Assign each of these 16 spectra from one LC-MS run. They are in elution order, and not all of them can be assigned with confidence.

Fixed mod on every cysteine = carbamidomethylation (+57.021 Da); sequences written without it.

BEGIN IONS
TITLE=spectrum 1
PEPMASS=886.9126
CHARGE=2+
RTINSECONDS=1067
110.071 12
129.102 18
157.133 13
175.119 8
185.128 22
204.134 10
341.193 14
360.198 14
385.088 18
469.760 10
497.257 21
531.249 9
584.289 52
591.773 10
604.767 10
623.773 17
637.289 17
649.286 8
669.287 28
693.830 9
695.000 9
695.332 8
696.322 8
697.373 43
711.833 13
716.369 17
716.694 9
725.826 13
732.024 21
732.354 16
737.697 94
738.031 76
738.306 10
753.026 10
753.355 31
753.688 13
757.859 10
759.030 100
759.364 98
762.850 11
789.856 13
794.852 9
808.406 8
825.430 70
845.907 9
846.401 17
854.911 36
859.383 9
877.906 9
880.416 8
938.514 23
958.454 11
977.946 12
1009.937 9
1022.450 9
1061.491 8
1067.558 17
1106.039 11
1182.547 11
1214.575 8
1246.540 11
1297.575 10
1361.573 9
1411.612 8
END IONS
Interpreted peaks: {"204.13": "y2", "341.19": "y3", "696.32": "y6", "859.38": "y7", "1022.45": "y8", "1246.54": "y10", "623.77": "y10^2", "738.31": "y12^2", "794.85": "y13^2", "185.13": "b2", "129.10": "y1-H2O", "958.45": "y8-CH4SO", "1182.55": "y10-CH4SO", "591.77": "y10-CH4SO^2", "1297.58": "y11-CH4SO", "1411.61": "y12-CH4SO", "762.85": "y13-CH4SO^2", "157.13": "a2", "854.91": "parent-CH4SO^2", "877.91": "parent-H2O^2", "110.07": "immonium H"}
Matches:
  ALLNN[+0.9840]SHYYHM[+15.9949]AHGK (good, 85%)
Modifications: deamidation on N5 and oxidation on M11
Bond coverage: 8 of 14

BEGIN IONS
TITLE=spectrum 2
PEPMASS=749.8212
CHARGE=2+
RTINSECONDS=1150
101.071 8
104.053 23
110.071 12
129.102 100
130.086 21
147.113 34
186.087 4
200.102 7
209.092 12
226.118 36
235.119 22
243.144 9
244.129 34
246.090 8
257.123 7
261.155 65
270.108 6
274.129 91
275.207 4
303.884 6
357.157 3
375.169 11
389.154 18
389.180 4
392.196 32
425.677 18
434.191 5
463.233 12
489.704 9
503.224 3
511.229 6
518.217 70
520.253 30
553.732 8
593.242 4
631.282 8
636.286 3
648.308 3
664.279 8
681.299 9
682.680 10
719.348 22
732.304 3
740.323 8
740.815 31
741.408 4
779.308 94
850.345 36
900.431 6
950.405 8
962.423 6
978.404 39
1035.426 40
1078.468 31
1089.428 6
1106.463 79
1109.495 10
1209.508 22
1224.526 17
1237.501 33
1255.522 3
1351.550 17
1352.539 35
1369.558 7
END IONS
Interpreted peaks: no ion series assigned
Matches: unassigned

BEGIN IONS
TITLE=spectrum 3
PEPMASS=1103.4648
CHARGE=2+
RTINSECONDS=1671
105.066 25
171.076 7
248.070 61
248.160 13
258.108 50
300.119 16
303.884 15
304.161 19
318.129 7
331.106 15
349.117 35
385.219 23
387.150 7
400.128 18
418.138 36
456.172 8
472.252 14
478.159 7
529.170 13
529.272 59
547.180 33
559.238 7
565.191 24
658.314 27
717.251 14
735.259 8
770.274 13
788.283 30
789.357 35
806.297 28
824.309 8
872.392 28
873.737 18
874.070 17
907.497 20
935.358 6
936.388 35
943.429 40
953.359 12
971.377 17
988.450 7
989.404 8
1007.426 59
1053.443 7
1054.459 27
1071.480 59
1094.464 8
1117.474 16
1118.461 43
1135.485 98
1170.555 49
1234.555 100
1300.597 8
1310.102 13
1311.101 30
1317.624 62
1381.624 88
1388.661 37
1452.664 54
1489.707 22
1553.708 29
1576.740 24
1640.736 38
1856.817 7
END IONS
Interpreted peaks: {"248.16": "y2", "385.22": "y3", "472.25": "y4", "529.27": "y5", "658.31": "y6", "789.36": "y7", "936.39": "y8", "1007.43": "y9", "1135.49": "y10", "1234.56": "y11", "1381.62": "y12", "1452.66": "y13", "1553.71": "y14", "1640.74": "y15", "1856.82": "y17", "248.07": "b2", "349.12": "b3", "565.19": "b5", "824.31": "b8", "971.38": "b9", "872.39": "y8-CH4SO", "943.43": "y9-CH4SO", "1117.47": "y10-H2O", "1118.46": "y10-NH3", "559.24": "y10-H2O^2", "1170.56": "y11-CH4SO", "1317.62": "y12-CH4SO", "1388.66": "y13-CH4SO", "1489.71": "y14-CH4SO", "1576.74": "y15-CH4SO", "331.11": "b3-H2O", "418.14": "b4-H2O", "547.18": "b5-H2O", "735.26": "b7-H2O", "806.30": "b8-H2O", "953.36": "b9-H2O", "300.12": "internal-TSE-H2O", "318.13": "internal-TSE", "478.16": "internal-CTSE"}
Matches:
  SCTSESTAFVQAM[+15.9949]MEGSHTK with an M+1 precursor (good, 95%)
Modifications: oxidation on M13
Bond coverage: 16 of 19

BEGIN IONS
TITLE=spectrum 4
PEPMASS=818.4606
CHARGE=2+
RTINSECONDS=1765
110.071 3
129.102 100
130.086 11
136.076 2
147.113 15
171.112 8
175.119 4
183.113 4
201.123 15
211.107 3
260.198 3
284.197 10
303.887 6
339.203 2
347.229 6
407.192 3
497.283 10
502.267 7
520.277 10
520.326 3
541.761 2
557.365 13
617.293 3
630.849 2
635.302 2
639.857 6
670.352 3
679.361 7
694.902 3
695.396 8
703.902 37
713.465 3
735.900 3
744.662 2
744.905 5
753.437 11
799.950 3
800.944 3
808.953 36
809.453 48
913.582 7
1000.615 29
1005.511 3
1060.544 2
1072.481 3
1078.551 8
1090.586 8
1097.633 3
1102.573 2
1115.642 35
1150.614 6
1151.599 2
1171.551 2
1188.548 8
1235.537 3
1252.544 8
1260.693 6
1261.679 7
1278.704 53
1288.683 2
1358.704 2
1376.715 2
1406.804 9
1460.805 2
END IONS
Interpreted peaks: {"147.11": "y1", "260.20": "y2", "347.23": "y3", "557.37": "y5", "713.47": "y6", "913.58": "y8", "1000.62": "y9", "1115.64": "y10", "1278.70": "y11", "639.86": "y11^2", "1406.80": "y12", "703.90": "y12^2", "753.44": "y13^2", "520.28": "b4", "635.30": "b5", "1078.55": "b9", "1288.68": "b11", "744.91": "b13^2", "129.10": "y1-H2O", "130.09": "y1-NH3", "1097.63": "y10-H2O", "1260.69": "y11-H2O", "1261.68": "y11-NH3", "630.85": "y11-H2O^2", "694.90": "y12-H2O^2", "695.40": "y12-NH3^2", "211.11": "b2-H2O", "339.20": "b3-H2O", "502.27": "b4-H2O", "617.29": "b5-H2O", "1060.54": "b9-H2O", "1358.70": "b12-NH3", "679.36": "b12-H2O^2", "735.90": "b13-H2O^2", "201.12": "a2", "808.95": "parent-H2O^2", "407.19": "internal-KYD", "136.08": "immonium Y", "809.45": "parent-H2O^2 M+1"}
Matches:
  EVKYDSSLRPLSIK with an M+1 precursor (firm, 99%)
Modifications: none
Bond coverage: 11 of 13

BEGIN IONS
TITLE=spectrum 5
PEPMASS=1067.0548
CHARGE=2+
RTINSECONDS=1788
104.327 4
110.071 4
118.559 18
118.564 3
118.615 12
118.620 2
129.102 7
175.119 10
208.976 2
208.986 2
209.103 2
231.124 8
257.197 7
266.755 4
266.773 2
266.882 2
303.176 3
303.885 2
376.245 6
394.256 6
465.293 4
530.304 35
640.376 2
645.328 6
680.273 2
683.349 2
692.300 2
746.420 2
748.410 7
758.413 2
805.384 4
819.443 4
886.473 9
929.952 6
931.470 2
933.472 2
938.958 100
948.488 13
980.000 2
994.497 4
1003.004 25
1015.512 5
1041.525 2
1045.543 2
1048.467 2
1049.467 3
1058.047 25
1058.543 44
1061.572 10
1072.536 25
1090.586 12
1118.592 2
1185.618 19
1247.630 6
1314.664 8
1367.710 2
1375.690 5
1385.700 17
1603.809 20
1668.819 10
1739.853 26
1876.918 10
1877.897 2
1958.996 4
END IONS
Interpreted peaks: {"175.12": "y1", "303.18": "y2", "530.30": "y4", "645.33": "y5", "758.41": "y6", "886.47": "y7", "1015.51": "y8", "1072.54": "y9", "1185.62": "y10", "1314.66": "y11", "1385.70": "y12", "1668.82": "y15", "1739.85": "y16", "1876.92": "y17", "938.96": "y17^2", "1003.00": "y18^2", "257.20": "b2", "394.26": "b3", "465.29": "b4", "748.41": "b7", "819.44": "b8", "948.49": "b9", "1061.57": "b10", "1118.59": "b11", "1247.63": "b12", "1375.69": "b13", "1603.81": "b15", "1959.00": "b18", "980.00": "b18^2", "929.95": "y17-H2O^2", "994.50": "y18-NH3^2", "376.25": "b3-H2O", "931.47": "b9-NH3", "1058.05": "parent-H2O^2", "1058.54": "parent-NH3^2", "209.10": "internal-HA", "110.07": "immonium H"}
Matches:
  KKHAD[-18.0106]SVAELGEQIDNLQR (fair, 80%)
  KKHADS[-18.0106]VAELGEQIDNLQR (speculative, 5%)

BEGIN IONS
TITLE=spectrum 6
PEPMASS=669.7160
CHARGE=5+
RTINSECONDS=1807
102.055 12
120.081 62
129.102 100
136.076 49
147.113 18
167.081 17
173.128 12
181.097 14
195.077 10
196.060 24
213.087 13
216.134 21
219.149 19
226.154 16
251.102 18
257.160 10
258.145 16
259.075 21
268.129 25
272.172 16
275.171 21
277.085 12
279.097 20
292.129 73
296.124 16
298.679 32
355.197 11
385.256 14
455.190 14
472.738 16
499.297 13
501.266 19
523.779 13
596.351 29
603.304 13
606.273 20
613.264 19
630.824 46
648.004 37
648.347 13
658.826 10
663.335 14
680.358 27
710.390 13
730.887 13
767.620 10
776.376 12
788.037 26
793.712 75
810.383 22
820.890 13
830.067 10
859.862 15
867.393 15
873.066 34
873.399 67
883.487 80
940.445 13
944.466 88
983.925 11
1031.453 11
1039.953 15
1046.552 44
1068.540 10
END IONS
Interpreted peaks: {"147.11": "y1", "275.17": "y2", "606.27": "y5", "776.38": "y7", "944.47": "y9", "472.74": "y9^2", "630.82": "y12^2", "680.36": "y13^2", "730.89": "y14^2", "277.09": "b2", "129.10": "y1-H2O", "257.16": "y2-H2O", "258.15": "y2-NH3", "213.09": "b2-CH4SO", "259.08": "b2-H2O", "613.26": "b5-H2O", "859.86": "b15-H2O^2", "983.93": "b17-H2O^2", "102.06": "a1", "355.20": "internal-PKE", "120.08": "immonium F", "136.08": "immonium Y"}
Matches:
  EM[+15.9949]PKEPEDTYAKGEDFTVTSKPAGLSEDQK with an M+1 precursor (good, 90%)
Modifications: oxidation on M2
Bond coverage: 9 of 29

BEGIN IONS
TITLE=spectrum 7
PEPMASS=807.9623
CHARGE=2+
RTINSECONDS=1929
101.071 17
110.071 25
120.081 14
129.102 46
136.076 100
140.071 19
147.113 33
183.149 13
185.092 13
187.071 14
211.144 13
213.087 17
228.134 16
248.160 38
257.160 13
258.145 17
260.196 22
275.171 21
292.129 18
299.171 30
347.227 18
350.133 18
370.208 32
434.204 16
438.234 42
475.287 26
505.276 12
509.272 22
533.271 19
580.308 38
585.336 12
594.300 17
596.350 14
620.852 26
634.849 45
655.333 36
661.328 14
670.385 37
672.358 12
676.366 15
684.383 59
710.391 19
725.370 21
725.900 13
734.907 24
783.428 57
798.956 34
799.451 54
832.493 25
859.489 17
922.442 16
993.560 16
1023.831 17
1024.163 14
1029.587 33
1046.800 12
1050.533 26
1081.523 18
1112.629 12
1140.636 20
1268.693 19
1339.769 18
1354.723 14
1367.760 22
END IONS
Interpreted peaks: no ion series assigned
Matches: none found

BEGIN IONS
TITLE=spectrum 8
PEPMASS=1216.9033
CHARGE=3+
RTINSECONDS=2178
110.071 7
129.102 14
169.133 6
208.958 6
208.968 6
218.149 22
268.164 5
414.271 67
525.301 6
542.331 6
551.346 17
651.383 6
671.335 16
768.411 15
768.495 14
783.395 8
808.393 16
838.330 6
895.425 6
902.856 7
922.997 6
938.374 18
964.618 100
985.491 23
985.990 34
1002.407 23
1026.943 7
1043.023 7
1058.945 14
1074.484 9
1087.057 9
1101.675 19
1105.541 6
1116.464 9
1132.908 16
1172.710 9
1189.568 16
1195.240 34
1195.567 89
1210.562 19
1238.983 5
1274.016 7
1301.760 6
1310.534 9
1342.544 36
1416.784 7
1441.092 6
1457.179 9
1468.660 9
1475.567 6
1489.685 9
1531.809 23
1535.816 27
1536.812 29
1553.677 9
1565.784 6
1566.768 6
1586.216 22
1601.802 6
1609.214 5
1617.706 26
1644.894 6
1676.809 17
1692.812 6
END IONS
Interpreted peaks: {"218.15": "y2", "414.27": "y4", "542.33": "y5", "768.50": "y7", "964.62": "y9", "1101.68": "y10", "551.35": "y10^2", "1172.71": "y11", "1301.76": "y12", "651.38": "y12^2", "1416.78": "y13", "1531.81": "y14", "1644.89": "y15", "1087.06": "y20^2", "671.34": "b7", "808.39": "b8", "895.43": "b9", "838.33": "b16^2", "902.86": "b17^2", "938.37": "b18^2", "1002.41": "b19^2", "1058.95": "b20^2", "1116.46": "b21^2", "1274.02": "b24^2", "1342.54": "b25^2", "1553.68": "b29^2", "1617.71": "b30^2", "129.10": "y1-H2O", "525.30": "y5-NH3", "1043.02": "y19-NH3^2", "1609.21": "b30-NH3^2", "1195.24": "parent-CH4SO^3", "1210.56": "parent-H2O^3", "268.16": "internal-PVA", "110.07": "immonium H", "1195.57": "parent-CH4SO^3 M+1"}
Matches:
  GKLEGADHSCTM[+15.9949]GDAEEAQIDDEAHPVLLQPVAK with an M+1 precursor (firm, 99%)
Modifications: oxidation on M12
Bond coverage: 18 of 33

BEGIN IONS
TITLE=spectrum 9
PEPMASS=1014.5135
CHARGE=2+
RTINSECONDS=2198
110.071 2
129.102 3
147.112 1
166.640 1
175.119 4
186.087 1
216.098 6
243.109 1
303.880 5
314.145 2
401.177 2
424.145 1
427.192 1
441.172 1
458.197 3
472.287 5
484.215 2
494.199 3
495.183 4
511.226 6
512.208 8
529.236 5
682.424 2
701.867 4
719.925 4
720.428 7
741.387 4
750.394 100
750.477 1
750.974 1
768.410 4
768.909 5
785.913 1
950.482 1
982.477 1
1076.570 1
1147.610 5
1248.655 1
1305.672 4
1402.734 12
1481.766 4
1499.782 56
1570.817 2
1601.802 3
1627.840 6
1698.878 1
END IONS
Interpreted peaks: no ion series assigned
Matches: unidentified

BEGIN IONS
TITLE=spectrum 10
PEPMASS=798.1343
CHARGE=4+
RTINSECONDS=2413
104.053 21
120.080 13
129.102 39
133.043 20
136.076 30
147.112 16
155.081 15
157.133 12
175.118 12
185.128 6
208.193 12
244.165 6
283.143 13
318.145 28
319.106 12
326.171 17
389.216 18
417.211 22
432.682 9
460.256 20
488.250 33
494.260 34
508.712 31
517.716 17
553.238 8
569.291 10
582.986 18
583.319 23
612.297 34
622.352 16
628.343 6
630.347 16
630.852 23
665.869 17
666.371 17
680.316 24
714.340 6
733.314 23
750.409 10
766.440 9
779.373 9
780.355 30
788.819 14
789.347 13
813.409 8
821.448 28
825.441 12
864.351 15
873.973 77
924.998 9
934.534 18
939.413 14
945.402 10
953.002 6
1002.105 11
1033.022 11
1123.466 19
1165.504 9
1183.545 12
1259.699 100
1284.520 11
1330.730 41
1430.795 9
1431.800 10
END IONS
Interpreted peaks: {"147.11": "y1", "494.26": "y4", "622.35": "y5", "750.41": "y6", "821.45": "y7", "934.53": "y8", "1259.70": "y11", "630.35": "y11^2", "1330.73": "y12", "665.87": "y12^2", "825.44": "y15^2", "873.97": "y16^2", "582.99": "y16^3", "953.00": "y18^2", "1033.02": "y19^2", "733.31": "b7", "864.35": "b8", "432.68": "b8^2", "1123.47": "b11", "129.10": "y1-H2O", "517.72": "b10-H2O^2", "553.24": "b11-H2O^2", "155.08": "internal-PG", "157.13": "internal-LA-CO", "185.13": "internal-LA", "318.15": "internal-VMS", "319.11": "internal-CGT", "326.17": "internal-PEV", "389.22": "internal-KPY", "417.21": "internal-PGYV", "488.25": "internal-PGYVA", "104.05": "immonium M", "133.04": "immonium C(cam)", "136.08": "immonium Y", "583.32": "y16^3 M+1", "630.85": "y11^2 M+1", "666.37": "y12^2 M+1"}
Matches:
  M[+15.9949]EGKGDVMSTACGTPGYVAPEVLAQKPYSK with an M+2 precursor (good, 85%)
Modifications: oxidation on M1
Bond coverage: 14 of 29

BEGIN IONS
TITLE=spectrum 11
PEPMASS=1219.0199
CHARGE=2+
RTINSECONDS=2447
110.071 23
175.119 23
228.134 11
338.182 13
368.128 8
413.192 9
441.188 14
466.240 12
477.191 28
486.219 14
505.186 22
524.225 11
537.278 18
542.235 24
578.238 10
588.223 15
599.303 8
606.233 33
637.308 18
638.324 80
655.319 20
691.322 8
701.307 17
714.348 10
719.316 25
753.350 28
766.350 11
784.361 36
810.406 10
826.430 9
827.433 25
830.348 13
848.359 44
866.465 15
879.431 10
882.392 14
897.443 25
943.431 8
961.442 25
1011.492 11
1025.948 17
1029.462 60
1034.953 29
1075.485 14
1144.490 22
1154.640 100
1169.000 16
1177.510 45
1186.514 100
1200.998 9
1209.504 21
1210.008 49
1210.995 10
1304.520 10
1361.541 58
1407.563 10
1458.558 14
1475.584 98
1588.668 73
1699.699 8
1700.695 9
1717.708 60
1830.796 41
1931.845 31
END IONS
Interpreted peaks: {"175.12": "y1", "338.18": "y2", "466.24": "y3", "537.28": "y4", "638.32": "y5", "753.35": "y6", "882.39": "y7", "1029.46": "y8", "1144.49": "y9", "1304.52": "y10", "1361.54": "y11", "1475.58": "y12", "1588.67": "y13", "1717.71": "y14", "1830.80": "y15", "1931.85": "y16", "1034.95": "y17^2", "368.13": "b3", "505.19": "b4", "606.23": "b5", "719.32": "b6", "848.36": "b7", "961.44": "b8", "1075.49": "b9", "1407.56": "b12", "1458.56": "y12-NH3", "1699.70": "y14-H2O", "1700.70": "y14-NH3", "1025.95": "y17-H2O^2", "441.19": "b4-CH4SO", "542.24": "b5-CH4SO", "588.22": "b5-H2O", "655.32": "b6-CH4SO", "701.31": "b6-H2O", "784.36": "b7-CH4SO", "830.35": "b7-H2O", "897.44": "b8-CH4SO", "943.43": "b8-H2O", "1011.49": "b9-CH4SO", "477.19": "a4", "578.24": "a5", "691.32": "a6", "1186.51": "parent-CH4SO^2", "1209.50": "parent-H2O^2", "1210.01": "parent-NH3^2", "228.13": "internal-IN", "110.07": "immonium H"}
Matches:
  YGM[+15.9949]HTLEINGCDFEDTAQYR with an M+1 precursor (firm, 99%)
Modifications: oxidation on M3
Bond coverage: 17 of 19

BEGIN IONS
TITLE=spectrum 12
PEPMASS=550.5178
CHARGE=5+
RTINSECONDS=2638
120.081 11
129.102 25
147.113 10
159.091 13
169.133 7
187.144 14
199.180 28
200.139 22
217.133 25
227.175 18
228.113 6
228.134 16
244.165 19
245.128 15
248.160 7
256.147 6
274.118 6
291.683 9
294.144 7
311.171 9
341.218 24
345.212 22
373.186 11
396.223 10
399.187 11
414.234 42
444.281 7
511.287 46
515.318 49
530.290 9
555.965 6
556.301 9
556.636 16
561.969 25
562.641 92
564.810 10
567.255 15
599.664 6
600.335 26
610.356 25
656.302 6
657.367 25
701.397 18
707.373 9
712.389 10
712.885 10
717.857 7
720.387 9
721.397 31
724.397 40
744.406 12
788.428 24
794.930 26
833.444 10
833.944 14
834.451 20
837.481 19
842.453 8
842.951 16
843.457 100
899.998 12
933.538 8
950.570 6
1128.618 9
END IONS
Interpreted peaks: {"147.11": "y1", "248.16": "y2", "1128.62": "y9", "564.81": "y9^2", "657.37": "y11^2", "721.40": "y12^2", "794.93": "y13^2", "530.29": "y13^3", "843.46": "y14^2", "562.64": "y14^3", "900.00": "y15^2", "600.34": "y15^3", "414.23": "b4", "511.29": "b5", "256.15": "b5^2", "610.36": "b6", "724.40": "b7", "837.48": "b8", "950.57": "b9", "129.10": "y1-H2O", "556.30": "y9-NH3^2", "712.39": "y12-H2O^2", "712.89": "y12-NH3^2", "834.45": "y14-H2O^2", "396.22": "b4-H2O", "707.37": "b7-NH3", "933.54": "b9-NH3", "199.18": "internal-LL-CO", "200.14": "internal-NL-CO", "217.13": "internal-PF-CO", "227.18": "internal-LL", "228.13": "internal-NL", "245.13": "internal-PF", "311.17": "internal-PVN", "341.22": "internal-NLL", "373.19": "internal-PFQ", "120.08": "immonium F", "159.09": "immonium W"}
Matches:
  KVGEPVNLLIPFQGKPRPQVTW[+15.9949]TK (tentative, 50%)
  KVGEPVNLLIPFQGKP[+15.9949]RPQVTWTK (speculative, 10%)
  KVGEPVNLLIPFQGKPRP[+15.9949]QVTWTK (speculative, 10%)

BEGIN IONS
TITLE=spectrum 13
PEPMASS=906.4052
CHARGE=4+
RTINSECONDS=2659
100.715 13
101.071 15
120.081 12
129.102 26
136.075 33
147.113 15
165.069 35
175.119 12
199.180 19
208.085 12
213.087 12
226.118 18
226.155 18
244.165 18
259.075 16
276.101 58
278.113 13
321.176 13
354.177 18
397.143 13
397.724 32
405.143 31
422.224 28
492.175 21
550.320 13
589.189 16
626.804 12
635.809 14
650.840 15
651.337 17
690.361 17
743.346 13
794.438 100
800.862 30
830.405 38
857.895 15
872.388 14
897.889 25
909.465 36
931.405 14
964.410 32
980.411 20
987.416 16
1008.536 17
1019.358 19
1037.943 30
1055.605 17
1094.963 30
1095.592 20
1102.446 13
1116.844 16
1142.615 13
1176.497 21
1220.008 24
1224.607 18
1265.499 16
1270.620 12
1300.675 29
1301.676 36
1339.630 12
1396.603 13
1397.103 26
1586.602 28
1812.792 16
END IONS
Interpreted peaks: {"147.11": "y1", "321.18": "y3", "422.22": "y4", "550.32": "y5", "794.44": "y7", "397.72": "y7^2", "909.47": "y8", "1008.54": "y9", "1224.61": "y11", "1339.63": "y12", "800.86": "y14^2", "1812.79": "y16", "964.41": "y17^2", "1037.94": "y18^2", "1094.96": "y19^2", "1176.50": "y20^2", "1220.01": "y21^2", "1396.60": "y24^2", "931.41": "y24^3", "276.10": "b2", "405.14": "b3", "492.18": "b4", "830.41": "b7", "635.81": "b11^2", "129.10": "y1-H2O", "897.89": "y16-H2O^2", "259.08": "b2-NH3", "626.80": "b11-H2O^2", "213.09": "internal-DP", "226.12": "internal-PQ", "226.16": "internal-PK", "278.11": "internal-YN", "354.18": "internal-PQQ", "589.19": "internal-PDTCD", "101.07": "immonium Q", "120.08": "immonium F", "136.08": "immonium Y", "1397.10": "y24^2 M+1"}
Matches:
  M[+15.9949]QESPKLPQQSYNFDPDTCDESVDPFKTSSK with an M+1 precursor (firm, 99%)
Modifications: oxidation on M1
Bond coverage: 20 of 30

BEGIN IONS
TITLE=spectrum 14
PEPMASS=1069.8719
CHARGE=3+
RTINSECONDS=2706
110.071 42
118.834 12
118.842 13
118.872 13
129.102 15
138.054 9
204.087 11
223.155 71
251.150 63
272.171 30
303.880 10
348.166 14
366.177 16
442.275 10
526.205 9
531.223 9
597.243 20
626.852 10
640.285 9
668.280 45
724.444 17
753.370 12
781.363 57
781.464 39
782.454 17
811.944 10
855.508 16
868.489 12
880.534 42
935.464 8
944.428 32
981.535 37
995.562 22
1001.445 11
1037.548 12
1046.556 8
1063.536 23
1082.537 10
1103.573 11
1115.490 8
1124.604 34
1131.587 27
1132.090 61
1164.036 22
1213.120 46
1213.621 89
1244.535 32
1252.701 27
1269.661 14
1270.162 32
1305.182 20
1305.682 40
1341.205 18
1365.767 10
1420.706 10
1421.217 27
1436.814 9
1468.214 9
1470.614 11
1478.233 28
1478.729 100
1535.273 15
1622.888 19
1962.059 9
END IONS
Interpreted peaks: {"272.17": "y2", "442.28": "y4", "724.44": "y7", "781.46": "y8", "880.53": "y9", "995.56": "y10", "1124.60": "y11", "1252.70": "y12", "626.85": "y12^2", "1365.77": "y13", "1436.81": "y14", "1622.89": "y16", "811.94": "y16^2", "868.49": "y17^2", "1962.06": "y19", "981.54": "y19^2", "1131.59": "y22^2", "1213.12": "y23^2", "1269.66": "y24^2", "1305.18": "y25^2", "1420.71": "y27^2", "1478.23": "y28^2", "251.15": "b2", "366.18": "b3", "526.21": "b4", "597.24": "b5", "668.28": "b6", "781.36": "b7", "944.43": "b8", "1001.45": "b9", "1115.49": "b10", "1244.54": "b11", "1470.61": "b13", "1037.55": "y20-NH3^2", "348.17": "b3-H2O", "223.16": "a2", "640.29": "a6", "753.37": "a7", "1063.54": "parent-NH3^3", "110.07": "immonium H", "1132.09": "y22^2 M+1", "1213.62": "y23^2 M+1", "1270.16": "y24^2 M+1", "1305.68": "y25^2 M+1", "1421.22": "y27^2 M+1", "1478.73": "y28^2 M+1"}
Matches:
  HIDCAAIYGNEPEIGEALKEDVGPGKAVPR with an M+2 precursor (firm, 99%)
Modifications: only the fixed ones
Bond coverage: 22 of 29

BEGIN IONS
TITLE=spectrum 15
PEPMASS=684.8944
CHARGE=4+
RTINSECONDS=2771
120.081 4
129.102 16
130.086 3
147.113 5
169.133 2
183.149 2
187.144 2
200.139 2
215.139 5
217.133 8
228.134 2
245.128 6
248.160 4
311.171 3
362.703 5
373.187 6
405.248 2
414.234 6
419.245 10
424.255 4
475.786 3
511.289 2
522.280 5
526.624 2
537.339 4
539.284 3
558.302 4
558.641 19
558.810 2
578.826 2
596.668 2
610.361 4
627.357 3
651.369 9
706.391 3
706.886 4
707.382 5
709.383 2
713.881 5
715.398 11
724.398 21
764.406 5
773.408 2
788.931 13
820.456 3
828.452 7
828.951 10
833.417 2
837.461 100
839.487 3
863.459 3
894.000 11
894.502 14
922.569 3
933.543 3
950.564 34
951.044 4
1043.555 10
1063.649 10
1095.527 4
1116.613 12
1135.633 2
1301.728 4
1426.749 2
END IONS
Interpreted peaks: {"147.11": "y1", "248.16": "y2", "539.28": "y4", "863.46": "y7", "1116.61": "y9", "558.81": "y9^2", "1301.73": "y11", "651.37": "y11^2", "715.40": "y12^2", "788.93": "y13^2", "837.46": "y14^2", "558.64": "y14^3", "894.00": "y15^2", "414.23": "b4", "511.29": "b5", "610.36": "b6", "724.40": "b7", "362.70": "b7^2", "419.25": "b8^2", "950.56": "b9", "475.79": "b9^2", "1063.65": "b10", "129.10": "y1-H2O", "130.09": "y1-NH3", "706.89": "y12-NH3^2", "828.45": "y14-H2O^2", "828.95": "y14-NH3^2", "706.39": "b7-H2O", "820.46": "b8-NH3", "933.54": "b9-NH3", "922.57": "a9", "200.14": "internal-NL-CO", "217.13": "internal-PF-CO", "228.13": "internal-NL", "245.13": "internal-PF", "311.17": "internal-PVN", "373.19": "internal-PFQ", "424.26": "internal-PVNL", "537.34": "internal-PVNLL", "558.30": "internal-PFQGK", "120.08": "immonium F", "707.38": "y12-NH3^2 M+1", "894.50": "y15^2 M+1"}
Matches:
  KVGEPVNLLIPFQGKPRPQVTW[+3.9949]TK (good, 85%)
Modifications: oxidation to kynurenine on W22
Bond coverage: 15 of 23

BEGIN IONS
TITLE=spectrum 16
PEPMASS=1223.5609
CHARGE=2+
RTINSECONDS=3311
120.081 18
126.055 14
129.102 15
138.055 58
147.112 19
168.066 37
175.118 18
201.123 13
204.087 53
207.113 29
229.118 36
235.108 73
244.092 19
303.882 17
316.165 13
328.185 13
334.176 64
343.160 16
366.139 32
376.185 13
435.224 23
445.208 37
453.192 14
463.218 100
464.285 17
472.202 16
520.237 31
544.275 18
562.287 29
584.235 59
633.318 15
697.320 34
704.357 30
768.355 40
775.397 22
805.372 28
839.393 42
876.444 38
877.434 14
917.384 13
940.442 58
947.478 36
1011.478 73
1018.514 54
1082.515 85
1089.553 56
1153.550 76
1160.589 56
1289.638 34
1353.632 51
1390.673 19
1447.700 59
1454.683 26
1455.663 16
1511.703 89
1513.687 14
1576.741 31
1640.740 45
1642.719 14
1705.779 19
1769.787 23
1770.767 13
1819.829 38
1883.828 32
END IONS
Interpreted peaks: {"175.12": "y1", "453.19": "y3", "584.24": "y4", "697.32": "y5", "768.36": "y6", "839.39": "y7", "940.44": "y8", "1011.48": "y9", "1082.52": "y10", "1153.55": "y11", "1353.63": "y13", "1454.68": "y14", "1511.70": "y15", "1640.74": "y16", "1769.79": "y17", "1883.83": "y18", "235.11": "b2", "334.18": "b3", "463.22": "b4", "562.29": "b5", "805.37": "b7", "520.24": "y4-CH4SO", "633.32": "y5-CH4SO", "704.36": "y6-CH4SO", "775.40": "y7-CH4SO", "876.44": "y8-CH4SO", "947.48": "y9-CH4SO", "1018.51": "y10-CH4SO", "1089.55": "y11-CH4SO", "1160.59": "y12-CH4SO", "1289.64": "y13-CH4SO", "1390.67": "y14-CH4SO", "1447.70": "y15-CH4SO", "1576.74": "y16-CH4SO", "1705.78": "y17-CH4SO", "1819.83": "y18-CH4SO", "316.17": "b3-H2O", "445.21": "b4-H2O", "544.28": "b5-H2O", "917.38": "b8-NH3", "207.11": "a2", "435.22": "a4", "201.12": "internal-VE-CO", "229.12": "internal-VE", "244.09": "internal-NE", "328.19": "internal-VEV", "343.16": "internal-EVN", "376.19": "internal-FVE", "472.20": "internal-EVNE", "120.08": "immonium F"}
Matches:
  SFVEVNEEGTEAAAATAAIMMM[+15.9949]R with an M+1 precursor (tentative, 55%)
  SFVEVNEEGTEAAAATAAIMM[+15.9949]MR with an M+1 precursor (tentative, 40%)

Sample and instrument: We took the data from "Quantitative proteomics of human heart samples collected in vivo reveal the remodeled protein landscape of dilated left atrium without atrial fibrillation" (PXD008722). Species sampled: Homo sapiens. The proteins were cleaved with trypsin. Fragmentation by HCD; spectra measured on Q Exactive.